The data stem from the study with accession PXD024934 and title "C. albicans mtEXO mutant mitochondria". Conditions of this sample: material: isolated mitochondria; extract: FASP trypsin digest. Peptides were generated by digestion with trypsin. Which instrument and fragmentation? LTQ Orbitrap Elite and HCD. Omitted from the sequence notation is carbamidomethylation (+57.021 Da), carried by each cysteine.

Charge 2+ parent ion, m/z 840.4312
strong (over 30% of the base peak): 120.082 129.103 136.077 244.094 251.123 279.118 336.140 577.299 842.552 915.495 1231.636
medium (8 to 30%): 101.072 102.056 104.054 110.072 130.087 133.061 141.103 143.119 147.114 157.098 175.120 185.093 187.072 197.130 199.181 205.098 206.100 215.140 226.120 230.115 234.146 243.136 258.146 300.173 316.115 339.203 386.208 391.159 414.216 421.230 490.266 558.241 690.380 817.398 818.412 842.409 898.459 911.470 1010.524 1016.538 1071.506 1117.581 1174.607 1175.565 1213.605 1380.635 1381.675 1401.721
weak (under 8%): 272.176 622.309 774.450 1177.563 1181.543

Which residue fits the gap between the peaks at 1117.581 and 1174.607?
They sit 57.026 apart, and that matches glycine (G) (residue mass 57.021).

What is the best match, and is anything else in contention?
MFGLGGTTPQISSQQK (0.99)

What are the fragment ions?
101.072  imm. Q
104.054  imm. M
120.082  imm. F
129.103  y1-H2O
130.087  y1-NH3
147.114  y1
205.098  internal FG
226.120  internal PQ
251.123  a2
258.146  y2-NH3
279.118  b2
336.140  b3
339.203  internal PQI
386.208  y3-NH3
490.266  y4
577.299  y5
690.380  y6
898.459  y8-NH3
915.495  y8
1016.538  y9
1117.581  y10
1174.607  y11
1231.636  y12

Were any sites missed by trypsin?
Zero.

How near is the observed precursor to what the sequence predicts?
That is an error of +7.7 ppm, since the calculated m/z is 840.4247.

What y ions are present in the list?
y1, y4, y5, y6, y8, y9, y10, y11 and y12.

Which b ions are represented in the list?
b2 and b3.